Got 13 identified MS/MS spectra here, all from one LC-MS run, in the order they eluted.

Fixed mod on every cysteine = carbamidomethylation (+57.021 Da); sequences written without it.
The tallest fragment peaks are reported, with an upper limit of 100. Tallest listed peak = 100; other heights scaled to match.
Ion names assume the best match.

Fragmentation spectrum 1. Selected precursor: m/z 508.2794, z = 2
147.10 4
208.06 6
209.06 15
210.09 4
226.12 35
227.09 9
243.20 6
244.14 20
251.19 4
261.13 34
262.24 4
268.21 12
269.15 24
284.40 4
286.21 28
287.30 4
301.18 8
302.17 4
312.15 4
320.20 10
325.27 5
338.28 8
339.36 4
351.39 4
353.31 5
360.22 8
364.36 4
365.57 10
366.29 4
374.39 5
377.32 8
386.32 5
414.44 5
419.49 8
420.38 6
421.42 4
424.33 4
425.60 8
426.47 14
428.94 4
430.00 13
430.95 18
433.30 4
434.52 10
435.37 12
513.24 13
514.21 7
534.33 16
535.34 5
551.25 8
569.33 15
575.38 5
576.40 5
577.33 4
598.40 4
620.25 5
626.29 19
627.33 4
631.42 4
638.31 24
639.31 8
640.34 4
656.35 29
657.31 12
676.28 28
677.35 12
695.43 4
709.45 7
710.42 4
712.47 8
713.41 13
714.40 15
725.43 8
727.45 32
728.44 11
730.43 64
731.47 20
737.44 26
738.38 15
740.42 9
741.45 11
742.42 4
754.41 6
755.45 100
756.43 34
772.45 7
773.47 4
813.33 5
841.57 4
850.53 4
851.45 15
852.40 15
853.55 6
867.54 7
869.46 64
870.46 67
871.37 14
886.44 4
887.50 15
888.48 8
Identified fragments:
ion	m/z
y1	147.10
y2	261.13
y3	360.22
y5	534.33
y7	730.43
y8	886.44
b2	286.21
b5	569.33
b6	656.35
b7	755.45
b8	869.46
y2-H2O	243.20
y2-NH3	244.14
y7-NH3	713.41
b2-H2O	268.21
b2-NH3	269.15
b3-NH3	366.29
b5-H2O	551.25
b6-H2O	638.31
b7-H2O	737.44
b8-H2O	851.45
y5 isotope	535.34
b6 isotope	657.31
y7 isotope	731.47
b7 isotope	756.43
Matches:
1. ERPVSSVNK 0.99
Modified residues: none | Elemental formula: C42H74N14O15 | Precursor mass error: -1.5 ppm

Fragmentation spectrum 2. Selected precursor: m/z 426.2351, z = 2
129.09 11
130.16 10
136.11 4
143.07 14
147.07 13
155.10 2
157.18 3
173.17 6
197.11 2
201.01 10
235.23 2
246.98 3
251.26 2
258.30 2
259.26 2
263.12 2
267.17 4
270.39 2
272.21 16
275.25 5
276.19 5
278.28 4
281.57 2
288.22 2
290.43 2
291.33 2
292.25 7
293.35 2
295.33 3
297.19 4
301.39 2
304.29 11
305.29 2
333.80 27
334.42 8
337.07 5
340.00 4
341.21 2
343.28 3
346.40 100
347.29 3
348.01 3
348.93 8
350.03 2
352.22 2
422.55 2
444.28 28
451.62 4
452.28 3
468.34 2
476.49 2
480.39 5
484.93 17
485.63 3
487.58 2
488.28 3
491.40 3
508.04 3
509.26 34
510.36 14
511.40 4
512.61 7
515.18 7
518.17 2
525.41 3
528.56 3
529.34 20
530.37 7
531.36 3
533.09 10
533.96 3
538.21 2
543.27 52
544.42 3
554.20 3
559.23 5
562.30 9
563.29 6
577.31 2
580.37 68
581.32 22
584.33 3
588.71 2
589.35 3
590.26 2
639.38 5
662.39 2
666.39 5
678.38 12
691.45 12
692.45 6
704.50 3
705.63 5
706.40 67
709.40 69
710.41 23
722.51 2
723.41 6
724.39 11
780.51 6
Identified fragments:
ion	m/z
y1	147.07
y2	275.25
y4	509.26
y5	580.37
y6	709.40
y7	780.51
b2	143.07
b3	272.21
b6	577.31
y1-H2O	129.09
y5-H2O	562.30
y6-H2O	691.45
y6-H2O^2+	346.40
b6-H2O	559.23
y4 isotope	510.36
y5 isotope	581.32
y6 isotope	710.41
Matches:
1. AAEASFKK 0.99
Modified residues: none | Elemental formula: C38H62N10O12 | Precursor mass error: +0.9 ppm

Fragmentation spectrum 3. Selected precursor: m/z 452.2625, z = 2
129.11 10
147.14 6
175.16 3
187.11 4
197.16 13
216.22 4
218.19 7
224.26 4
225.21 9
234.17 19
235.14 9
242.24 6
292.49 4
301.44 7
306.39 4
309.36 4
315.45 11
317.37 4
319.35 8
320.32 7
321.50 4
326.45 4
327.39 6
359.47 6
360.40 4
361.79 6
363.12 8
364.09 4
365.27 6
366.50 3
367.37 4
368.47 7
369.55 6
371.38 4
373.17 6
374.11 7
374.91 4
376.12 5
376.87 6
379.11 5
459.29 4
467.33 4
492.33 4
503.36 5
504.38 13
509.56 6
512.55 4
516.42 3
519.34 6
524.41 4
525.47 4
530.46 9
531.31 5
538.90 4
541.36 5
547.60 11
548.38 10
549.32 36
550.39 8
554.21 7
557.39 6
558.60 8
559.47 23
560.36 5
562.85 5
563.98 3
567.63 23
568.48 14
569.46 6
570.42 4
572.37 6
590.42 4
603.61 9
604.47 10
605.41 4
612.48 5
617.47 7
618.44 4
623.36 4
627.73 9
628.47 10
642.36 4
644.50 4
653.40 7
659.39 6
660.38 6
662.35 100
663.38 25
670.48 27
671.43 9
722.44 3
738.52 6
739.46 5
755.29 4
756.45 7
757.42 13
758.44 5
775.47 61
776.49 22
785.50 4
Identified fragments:
ion	m/z
y1	147.14
y2	234.17
y3	363.12
y4	492.33
y5	549.32
y6	662.35
y7	775.47
b2	242.24
b5	541.36
b6	670.48
b7	757.42
y1-H2O	129.11
b2-H2O	224.26
b2-NH3	225.21
b6-NH3	653.40
y5 isotope	550.39
y6 isotope	663.38
b6 isotope	671.43
y7 isotope	776.49
Matches:
1. KIIGEESK 0.99
Modified residues: none | Elemental formula: C39H70N10O14 | Precursor mass error: +3.5 ppm

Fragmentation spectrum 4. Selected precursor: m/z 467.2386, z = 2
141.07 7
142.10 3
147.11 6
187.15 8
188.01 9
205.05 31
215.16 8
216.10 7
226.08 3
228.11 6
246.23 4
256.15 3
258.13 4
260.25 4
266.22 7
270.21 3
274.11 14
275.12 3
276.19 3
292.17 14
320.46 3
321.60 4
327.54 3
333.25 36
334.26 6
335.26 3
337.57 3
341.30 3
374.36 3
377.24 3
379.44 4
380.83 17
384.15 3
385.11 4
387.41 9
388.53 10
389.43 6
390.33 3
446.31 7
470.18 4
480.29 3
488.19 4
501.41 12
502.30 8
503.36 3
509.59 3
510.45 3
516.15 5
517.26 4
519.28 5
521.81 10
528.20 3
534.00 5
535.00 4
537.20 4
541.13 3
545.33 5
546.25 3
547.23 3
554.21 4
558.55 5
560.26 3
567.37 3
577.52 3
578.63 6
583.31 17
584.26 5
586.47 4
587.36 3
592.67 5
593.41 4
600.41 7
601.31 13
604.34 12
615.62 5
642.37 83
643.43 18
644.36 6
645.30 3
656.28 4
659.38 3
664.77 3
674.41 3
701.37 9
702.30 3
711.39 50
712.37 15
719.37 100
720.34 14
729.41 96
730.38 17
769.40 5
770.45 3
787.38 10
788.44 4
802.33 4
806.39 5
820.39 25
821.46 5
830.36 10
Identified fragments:
ion	m/z
y1	147.11
y2	276.19
y3	333.25
y4	446.31
y5	545.33
y6	642.37
y7	729.41
b2	205.05
b3	292.17
b5	488.19
b6	601.31
b8	787.38
y2-H2O	258.13
b2-H2O	187.15
b2-NH3	188.01
b3-H2O	274.11
b5-H2O	470.18
b6-H2O	583.31
b8-H2O	769.40
b6-H2O isotope	584.26
y6 isotope	643.43
y7 isotope	730.38
b8-H2O isotope	770.45
b8 isotope	788.44
Matches:
1. GM[+15.9949]SPVIGEK 0.99
Modified residues: oxidation on M2 | Elemental formula: C39H68N10O14S | Precursor mass error: -1.1 ppm

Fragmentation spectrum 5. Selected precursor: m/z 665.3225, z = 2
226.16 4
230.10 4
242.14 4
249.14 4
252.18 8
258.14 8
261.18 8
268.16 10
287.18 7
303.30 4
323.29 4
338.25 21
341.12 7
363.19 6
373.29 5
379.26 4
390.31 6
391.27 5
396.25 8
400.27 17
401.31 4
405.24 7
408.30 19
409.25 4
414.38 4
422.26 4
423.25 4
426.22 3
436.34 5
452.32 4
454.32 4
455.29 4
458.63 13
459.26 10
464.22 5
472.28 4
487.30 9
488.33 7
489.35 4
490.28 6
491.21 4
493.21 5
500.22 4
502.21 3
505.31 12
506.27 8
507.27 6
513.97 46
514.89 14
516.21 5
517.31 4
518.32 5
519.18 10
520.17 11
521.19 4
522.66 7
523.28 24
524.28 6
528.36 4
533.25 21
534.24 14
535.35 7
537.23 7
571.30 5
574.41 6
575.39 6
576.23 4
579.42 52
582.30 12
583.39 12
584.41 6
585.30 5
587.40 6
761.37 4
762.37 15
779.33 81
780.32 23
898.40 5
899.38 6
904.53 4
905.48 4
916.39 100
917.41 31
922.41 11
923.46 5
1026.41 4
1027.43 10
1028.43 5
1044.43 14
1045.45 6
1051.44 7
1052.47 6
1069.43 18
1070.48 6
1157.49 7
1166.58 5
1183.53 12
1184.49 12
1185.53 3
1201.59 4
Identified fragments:
ion	m/z
y2	261.18
y3	408.30
y6	779.33
y7	916.39
y7^2+	458.63
y8	1044.43
y9	1157.49
y9^2+	579.42
b7	762.37
b8	922.41
b9	1069.43
b10	1183.53
y6-H2O	761.37
y7-H2O	898.40
y7-NH3	899.38
y8-NH3	1027.43
b3-H2O	268.16
b4-H2O	396.25
b5-H2O	533.25
b9-H2O	1051.44
b10-NH3	1166.58
a3	258.14
y3 isotope	409.25
y6 isotope	780.32
y7 isotope	917.41
b8 isotope	923.46
y8-NH3 isotope	1028.43
y8 isotope	1045.45
b9 isotope	1070.48
Matches:
1. ATLQHNPCFNK 0.95
Modified residues: only the fixed ones | Elemental formula: C57H88N18O17S | Precursor mass error: +0.7 ppm

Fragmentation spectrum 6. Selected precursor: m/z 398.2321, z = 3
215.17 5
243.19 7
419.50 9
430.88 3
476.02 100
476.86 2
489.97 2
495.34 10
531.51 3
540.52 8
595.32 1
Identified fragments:
ion	m/z
y5	595.32
y8^2+	419.50
y9^2+	476.02
y10^2+	540.52
b2	243.19
y10-H2O^2+	531.51
a2	215.17
Matches:
1. LELGQGAHIVR 0.90
Modified residues: none | Elemental formula: C52H89N17O15 | Precursor mass error: +1.7 ppm

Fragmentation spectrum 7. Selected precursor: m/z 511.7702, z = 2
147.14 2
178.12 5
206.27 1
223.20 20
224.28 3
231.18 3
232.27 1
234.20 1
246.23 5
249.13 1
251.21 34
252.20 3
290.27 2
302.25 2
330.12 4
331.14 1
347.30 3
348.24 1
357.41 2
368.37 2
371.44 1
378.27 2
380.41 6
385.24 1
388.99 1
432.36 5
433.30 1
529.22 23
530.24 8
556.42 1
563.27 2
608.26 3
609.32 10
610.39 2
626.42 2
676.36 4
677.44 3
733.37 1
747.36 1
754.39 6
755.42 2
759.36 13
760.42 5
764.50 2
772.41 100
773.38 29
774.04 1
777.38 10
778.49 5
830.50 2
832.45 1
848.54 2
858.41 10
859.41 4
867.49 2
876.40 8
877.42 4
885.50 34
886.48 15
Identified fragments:
ion	m/z
y1	147.14
y2	246.23
y3	347.30
y5	609.32
y6	772.41
y7	885.50
b2	251.21
b4	529.22
b5	676.36
b6	777.38
b7	876.40
y6-H2O	754.39
b6-H2O	759.36
b7-H2O	858.41
a2	223.20
b4 isotope	530.24
y5 isotope	610.39
b6-H2O isotope	760.42
y6 isotope	773.38
b6 isotope	778.49
b7-H2O isotope	859.41
b7 isotope	877.42
y7 isotope	886.48
Matches:
1. HLYDFTVK 0.99
Modified residues: none | Elemental formula: C49H71N11O13 | Precursor mass error: +2.5 ppm

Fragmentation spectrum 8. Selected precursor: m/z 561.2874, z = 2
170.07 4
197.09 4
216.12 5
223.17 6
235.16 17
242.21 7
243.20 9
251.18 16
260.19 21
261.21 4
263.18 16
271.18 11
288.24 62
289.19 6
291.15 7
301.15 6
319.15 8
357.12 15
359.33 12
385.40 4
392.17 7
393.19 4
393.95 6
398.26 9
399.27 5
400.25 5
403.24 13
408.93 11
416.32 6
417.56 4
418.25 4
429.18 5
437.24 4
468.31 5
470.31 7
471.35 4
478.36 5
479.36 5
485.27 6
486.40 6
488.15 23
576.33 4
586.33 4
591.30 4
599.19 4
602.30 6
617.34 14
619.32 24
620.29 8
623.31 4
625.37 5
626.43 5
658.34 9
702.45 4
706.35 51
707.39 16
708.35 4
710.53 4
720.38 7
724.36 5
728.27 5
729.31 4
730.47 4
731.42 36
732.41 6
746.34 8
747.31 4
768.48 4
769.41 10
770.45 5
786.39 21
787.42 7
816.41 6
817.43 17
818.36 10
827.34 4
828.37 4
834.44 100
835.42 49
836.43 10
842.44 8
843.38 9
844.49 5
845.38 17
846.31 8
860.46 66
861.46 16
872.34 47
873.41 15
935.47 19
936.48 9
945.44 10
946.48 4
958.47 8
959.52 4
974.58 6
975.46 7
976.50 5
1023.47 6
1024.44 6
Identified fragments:
ion	m/z
y2	260.19
y3	359.33
y4	488.15
y5	619.32
y6	706.35
y7	834.44
y8	935.47
b2	288.24
b3	416.32
b8	975.46
y2-H2O	242.21
y2-NH3	243.20
y4-H2O	470.31
y5-NH3	602.30
y7-H2O	816.41
y7-NH3	817.43
b3-H2O	398.26
b4-H2O	485.27
b6-NH3	746.34
b7-NH3	845.38
b8-NH3	958.47
y5 isotope	620.29
y6 isotope	707.39
b6-NH3 isotope	747.31
y7-NH3 isotope	818.36
y7 isotope	835.42
b7-NH3 isotope	846.31
y8 isotope	936.48
b8-NH3 isotope	959.52
b8 isotope	976.50
Matches:
1. WTQSMEVLK 0.99
Modified residues: none | Elemental formula: C50H80N12O15S | Precursor mass error: +1.4 ppm

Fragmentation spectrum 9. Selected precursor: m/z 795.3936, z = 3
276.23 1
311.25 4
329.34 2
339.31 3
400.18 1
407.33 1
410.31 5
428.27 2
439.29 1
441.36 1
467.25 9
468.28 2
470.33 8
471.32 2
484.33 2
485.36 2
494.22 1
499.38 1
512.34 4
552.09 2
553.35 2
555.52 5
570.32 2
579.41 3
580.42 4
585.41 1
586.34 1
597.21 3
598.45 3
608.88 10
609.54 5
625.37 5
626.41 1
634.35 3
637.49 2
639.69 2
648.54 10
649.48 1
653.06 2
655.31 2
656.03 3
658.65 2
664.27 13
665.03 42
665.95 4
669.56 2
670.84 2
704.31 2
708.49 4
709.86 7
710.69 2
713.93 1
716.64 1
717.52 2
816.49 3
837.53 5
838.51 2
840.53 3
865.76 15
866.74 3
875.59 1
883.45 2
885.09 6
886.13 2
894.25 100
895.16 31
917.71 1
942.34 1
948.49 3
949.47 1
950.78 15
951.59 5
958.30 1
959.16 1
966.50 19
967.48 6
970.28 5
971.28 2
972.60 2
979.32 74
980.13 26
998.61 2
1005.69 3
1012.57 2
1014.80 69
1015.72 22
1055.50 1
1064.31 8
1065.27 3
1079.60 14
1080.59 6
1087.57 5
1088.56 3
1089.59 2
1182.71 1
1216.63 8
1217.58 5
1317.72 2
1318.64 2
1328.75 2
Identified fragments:
ion	m/z
y4	470.33
y8	840.53
y12^2+	648.54
y16^2+	865.76
y17^2+	894.25
y18^2+	950.78
y19^2+	979.32
y20^2+	1014.80
y21^2+	1064.31
b6	485.36
b7	598.45
b6-H2O	467.25
b6-H2O isotope	468.28
y4 isotope	471.32
Matches:
1. EGAVAGIGFDGDADRIGVVDHTGR 0.99
Modified residues: none | Elemental formula: C100H158N32O36 | Precursor mass error: +3.1 ppm

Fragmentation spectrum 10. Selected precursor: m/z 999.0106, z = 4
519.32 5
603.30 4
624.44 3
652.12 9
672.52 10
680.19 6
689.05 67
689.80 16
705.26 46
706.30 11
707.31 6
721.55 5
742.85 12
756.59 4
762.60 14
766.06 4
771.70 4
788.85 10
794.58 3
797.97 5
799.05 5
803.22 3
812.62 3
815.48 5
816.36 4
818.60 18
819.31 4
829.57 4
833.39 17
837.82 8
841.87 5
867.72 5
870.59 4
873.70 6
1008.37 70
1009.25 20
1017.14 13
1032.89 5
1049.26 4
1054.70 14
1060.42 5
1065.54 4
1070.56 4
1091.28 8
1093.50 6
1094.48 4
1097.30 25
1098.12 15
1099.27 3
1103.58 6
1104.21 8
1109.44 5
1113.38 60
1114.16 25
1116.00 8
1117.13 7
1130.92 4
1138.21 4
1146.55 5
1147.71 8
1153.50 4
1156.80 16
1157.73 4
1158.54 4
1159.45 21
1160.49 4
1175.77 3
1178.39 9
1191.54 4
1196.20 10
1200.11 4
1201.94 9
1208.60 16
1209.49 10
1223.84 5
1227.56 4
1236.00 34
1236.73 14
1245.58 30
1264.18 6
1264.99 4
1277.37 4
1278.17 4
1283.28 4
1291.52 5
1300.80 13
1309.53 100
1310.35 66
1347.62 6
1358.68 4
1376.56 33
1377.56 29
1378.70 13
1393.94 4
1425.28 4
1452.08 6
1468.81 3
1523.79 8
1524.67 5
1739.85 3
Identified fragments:
ion	m/z
y5	519.32
y7	705.26
y8	833.39
y10	1093.50
y11	1208.60
y13	1376.56
y13^2+	689.05
y14	1523.79
y14^2+	762.60
b12^2+	652.12
b20^2+	1008.37
b20^3+	672.52
b22^2+	1113.38
b22^3+	742.85
b23^2+	1156.80
b25^2+	1236.00
b26^2+	1309.53
b32^3+	1097.30
b33^3+	1116.00
b35^3+	1201.94
y13-H2O	1358.68
b22-H2O^2+	1104.21
y7 isotope	706.30
y10 isotope	1094.48
y11 isotope	1209.49
y13 isotope	1377.56
y14 isotope	1524.67
Matches:
1. NLLAKPELGPIRPGSETLGAPISSAM[+15.9949]PADM[+15.9949]LQGEEEGGK 0.99
Modified residues: oxidation on M26 and oxidation on M30 | Elemental formula: C170H282N46O60S2 | Precursor mass error: +6.6 ppm

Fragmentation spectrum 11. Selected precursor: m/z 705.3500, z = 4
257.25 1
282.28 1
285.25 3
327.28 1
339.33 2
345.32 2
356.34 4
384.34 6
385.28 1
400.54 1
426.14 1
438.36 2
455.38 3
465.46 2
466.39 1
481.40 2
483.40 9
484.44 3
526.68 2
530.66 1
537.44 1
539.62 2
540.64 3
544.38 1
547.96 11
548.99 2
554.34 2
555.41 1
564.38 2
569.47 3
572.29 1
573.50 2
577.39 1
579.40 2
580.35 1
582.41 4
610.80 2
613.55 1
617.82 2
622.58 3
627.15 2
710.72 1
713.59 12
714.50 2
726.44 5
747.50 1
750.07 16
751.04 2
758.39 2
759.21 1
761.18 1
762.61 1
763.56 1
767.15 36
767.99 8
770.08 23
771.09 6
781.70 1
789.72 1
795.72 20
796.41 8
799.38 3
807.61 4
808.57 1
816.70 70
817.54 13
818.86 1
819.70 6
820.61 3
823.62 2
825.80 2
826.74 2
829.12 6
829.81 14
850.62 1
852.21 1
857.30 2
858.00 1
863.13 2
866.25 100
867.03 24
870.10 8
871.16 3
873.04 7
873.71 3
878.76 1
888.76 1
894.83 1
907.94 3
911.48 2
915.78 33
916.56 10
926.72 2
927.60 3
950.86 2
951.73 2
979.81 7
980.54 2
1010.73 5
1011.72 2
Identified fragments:
ion	m/z
y8^2+	483.40
y9^2+	547.96
y12^2+	713.59
y13^2+	770.08
y15^2+	870.10
y18^2+	1010.73
y20^3+	750.07
y21^3+	795.72
b7	799.38
b17^2+	927.60
b15-H2O^2+	796.41
Matches:
1. SDMTHARPALTVLSEDEMAFRDAVR 0.99
Modified residues: none | Elemental formula: C118H192N36O40S2 | Precursor mass error: +6.1 ppm

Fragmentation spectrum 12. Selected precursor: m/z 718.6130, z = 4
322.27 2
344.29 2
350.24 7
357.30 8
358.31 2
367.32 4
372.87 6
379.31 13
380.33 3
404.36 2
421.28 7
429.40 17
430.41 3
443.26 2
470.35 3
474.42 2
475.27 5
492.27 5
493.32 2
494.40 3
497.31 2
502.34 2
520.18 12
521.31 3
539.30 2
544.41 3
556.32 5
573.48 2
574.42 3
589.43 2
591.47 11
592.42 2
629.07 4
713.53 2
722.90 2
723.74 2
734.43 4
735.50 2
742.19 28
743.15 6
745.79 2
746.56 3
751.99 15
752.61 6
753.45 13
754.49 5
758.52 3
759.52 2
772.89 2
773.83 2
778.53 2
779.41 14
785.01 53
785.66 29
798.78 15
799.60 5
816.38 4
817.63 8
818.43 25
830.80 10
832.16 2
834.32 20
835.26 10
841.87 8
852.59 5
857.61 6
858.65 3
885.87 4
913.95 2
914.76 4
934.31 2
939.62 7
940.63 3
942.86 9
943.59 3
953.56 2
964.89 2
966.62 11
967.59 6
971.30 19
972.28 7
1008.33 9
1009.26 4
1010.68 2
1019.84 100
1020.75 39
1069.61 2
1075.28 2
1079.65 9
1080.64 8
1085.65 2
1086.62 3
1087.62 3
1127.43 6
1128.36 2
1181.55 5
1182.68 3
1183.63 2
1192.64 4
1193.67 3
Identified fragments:
ion	m/z
y3	379.31
y7^2+	429.40
y9	1085.65
y13^2+	742.19
y14^2+	798.78
y17^2+	942.86
y19^2+	1019.84
y21^3+	751.99
y22^3+	785.01
b3	350.24
b5	520.18
b8	834.32
b20^2+	1008.33
b8-H2O	816.38
y18^2+ or b10-NH3	971.30
y3 isotope	380.33
b5 isotope	521.31
b8 isotope	835.26
Matches:
1. YGEAVVSQPGGCAIGSRPIDLHLDGFR 0.99
Modified residues: only the fixed ones | Elemental formula: C125H195N37O39S | Precursor mass error: +3.3 ppm

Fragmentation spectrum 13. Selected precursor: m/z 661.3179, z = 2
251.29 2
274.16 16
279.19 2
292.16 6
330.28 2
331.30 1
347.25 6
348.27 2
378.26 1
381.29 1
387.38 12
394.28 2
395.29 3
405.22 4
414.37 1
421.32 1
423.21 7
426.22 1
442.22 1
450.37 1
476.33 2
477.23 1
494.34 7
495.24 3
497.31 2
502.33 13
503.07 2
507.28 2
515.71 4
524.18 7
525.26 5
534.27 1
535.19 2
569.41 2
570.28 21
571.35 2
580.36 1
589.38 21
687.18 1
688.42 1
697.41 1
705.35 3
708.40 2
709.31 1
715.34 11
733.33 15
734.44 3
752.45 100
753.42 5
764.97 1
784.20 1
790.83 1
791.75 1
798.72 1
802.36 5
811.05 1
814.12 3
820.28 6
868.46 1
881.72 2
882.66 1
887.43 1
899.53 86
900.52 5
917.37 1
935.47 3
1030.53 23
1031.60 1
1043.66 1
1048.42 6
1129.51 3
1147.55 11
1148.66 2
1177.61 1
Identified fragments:
ion	m/z
y3	387.38
y4	502.33
y5	589.38
y6	752.45
y7	899.53
y8	1030.53
b3	292.16
b4	423.21
b5	570.28
b6	733.33
b7	820.28
b8	935.47
b9	1048.42
b10	1147.55
b4-H2O	405.22
b6-H2O	715.34
b7-H2O	802.36
b10-H2O	1129.51
a4	395.29
a6	705.35
b3-H2O or y2	274.16
y6 isotope	753.42
y7 isotope	900.52
y8 isotope	1031.60
b10 isotope	1148.66
Matches:
1. GSFMFYSDLVR 0.99
Modified residues: none | Elemental formula: C61H88N14O17S | Precursor mass error: +3.0 ppm

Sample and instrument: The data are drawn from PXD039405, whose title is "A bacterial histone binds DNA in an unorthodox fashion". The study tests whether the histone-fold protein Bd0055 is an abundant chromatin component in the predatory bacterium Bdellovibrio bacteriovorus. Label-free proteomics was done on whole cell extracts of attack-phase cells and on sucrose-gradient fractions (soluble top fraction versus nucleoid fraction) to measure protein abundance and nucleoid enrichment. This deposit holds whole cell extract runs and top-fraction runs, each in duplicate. Sample conditions: organism: Bdellovibrio bacteriovorus; material: cells; extract: sucrose gradient top fraction (soluble cytosolic proteins); method: LTQ Orbitrap Velos, CID, 120 min stepped gradient. The digest was prepared with trypsin. Peptide fragmentation: CID. Expect fragment mass errors of up to 0.5 m/z.